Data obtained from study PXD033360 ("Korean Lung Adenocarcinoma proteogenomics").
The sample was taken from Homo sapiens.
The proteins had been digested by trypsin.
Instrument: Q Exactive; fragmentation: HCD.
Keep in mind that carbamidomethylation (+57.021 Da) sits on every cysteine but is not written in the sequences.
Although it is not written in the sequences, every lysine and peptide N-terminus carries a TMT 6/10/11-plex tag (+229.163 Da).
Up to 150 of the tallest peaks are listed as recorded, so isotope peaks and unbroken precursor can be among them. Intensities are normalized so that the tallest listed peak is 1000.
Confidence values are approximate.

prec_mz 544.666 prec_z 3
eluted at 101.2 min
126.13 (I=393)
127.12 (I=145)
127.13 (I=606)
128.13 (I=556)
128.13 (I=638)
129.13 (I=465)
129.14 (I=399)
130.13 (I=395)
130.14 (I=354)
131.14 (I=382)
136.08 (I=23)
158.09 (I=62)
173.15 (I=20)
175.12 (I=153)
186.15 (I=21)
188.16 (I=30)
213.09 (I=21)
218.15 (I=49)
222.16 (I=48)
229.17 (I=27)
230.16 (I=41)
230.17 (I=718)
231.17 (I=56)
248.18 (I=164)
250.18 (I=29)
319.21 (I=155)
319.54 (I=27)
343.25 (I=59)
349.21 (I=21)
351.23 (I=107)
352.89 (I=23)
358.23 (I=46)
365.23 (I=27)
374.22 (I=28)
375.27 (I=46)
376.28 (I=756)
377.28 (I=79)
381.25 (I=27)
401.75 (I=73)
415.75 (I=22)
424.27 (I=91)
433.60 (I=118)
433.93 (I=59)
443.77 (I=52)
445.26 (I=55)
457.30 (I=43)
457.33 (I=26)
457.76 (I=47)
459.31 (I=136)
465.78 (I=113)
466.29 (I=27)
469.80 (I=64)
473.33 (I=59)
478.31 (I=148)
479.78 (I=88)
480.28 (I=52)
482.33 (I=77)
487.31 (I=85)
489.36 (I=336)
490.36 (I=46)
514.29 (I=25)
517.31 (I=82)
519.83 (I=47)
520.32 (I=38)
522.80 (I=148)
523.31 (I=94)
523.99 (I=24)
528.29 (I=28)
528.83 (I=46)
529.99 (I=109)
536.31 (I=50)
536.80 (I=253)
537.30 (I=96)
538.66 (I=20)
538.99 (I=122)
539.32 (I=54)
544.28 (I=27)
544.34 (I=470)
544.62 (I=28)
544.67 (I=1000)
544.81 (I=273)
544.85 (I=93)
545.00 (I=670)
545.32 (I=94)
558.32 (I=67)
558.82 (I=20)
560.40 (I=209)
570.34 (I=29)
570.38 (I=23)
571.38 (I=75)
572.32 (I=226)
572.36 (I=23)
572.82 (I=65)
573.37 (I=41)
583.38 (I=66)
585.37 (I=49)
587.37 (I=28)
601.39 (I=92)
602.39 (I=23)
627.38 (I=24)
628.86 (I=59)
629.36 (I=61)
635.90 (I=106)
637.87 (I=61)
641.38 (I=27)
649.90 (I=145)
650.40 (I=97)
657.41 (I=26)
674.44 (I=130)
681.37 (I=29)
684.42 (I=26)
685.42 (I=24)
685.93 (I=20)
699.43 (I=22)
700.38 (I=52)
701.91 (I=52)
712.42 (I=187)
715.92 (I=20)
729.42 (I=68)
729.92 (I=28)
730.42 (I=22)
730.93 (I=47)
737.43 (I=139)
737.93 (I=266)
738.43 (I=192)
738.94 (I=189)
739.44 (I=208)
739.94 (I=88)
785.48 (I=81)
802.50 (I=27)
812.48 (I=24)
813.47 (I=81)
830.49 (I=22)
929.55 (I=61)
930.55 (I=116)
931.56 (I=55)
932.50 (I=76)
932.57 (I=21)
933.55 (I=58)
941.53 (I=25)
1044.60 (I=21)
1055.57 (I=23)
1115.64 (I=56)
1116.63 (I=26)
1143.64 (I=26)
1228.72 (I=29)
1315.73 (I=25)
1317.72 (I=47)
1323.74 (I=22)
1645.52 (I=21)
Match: LRTETQNALK 0.99
Chemical formula: C65[13C]8H128N18[15N]2O21
Calculated monoisotopic mass: 1630.9772 Da
Residues whose order the peaks leave open: T3-E4
Labelled peaks: 126.13 = reporter, 127.12 = reporter, 127.13 = reporter, 128.13 = reporter, 128.13 = reporter, 129.13 = reporter, 129.14 = reporter, 130.13 = reporter, 130.14 = reporter, 131.14 = reporter, 230.17 = intact tag, 231.17 = intact tag iso1, 250.18 = b2++, 343.25 = b1, 365.23 = b4++, 376.28 = y1, 377.28 = y1 iso1, 401.75 = y5++, 415.75 = b5++, 479.78 = b6++, 480.28 = b6++ iso1, 482.33 = b2-NH3, 489.36 = y2, 490.36 = y2 iso1, 528.29 = b7-NH3++, 536.80 = b7++, 537.30 = b7++ iso1, 538.66 = precursor-H2O+++, 538.99 = precursor-NH3+++, 539.32 = precursor-NH3+++ iso1, 544.67 = precursor+++, 545.00 = precursor+++ iso1, 558.32 = y8-H2O++, 558.82 = y8-H2O++ iso1, 560.40 = y3, 572.32 = b8++, 572.82 = b8++ iso1, 583.38 = b3-NH3, 628.86 = b9++, 629.36 = b9++ iso1, 657.41 = y4-NH3, 674.44 = y4, 712.42 = b4-NH3, 785.48 = y5-NH3, 802.50 = y5, 812.48 = b5-H2O, 813.47 = b5-NH3, 830.49 = b5, 941.53 = b6-NH3, 1055.57 = b7-NH3, 1115.64 = a8, 1143.64 = b8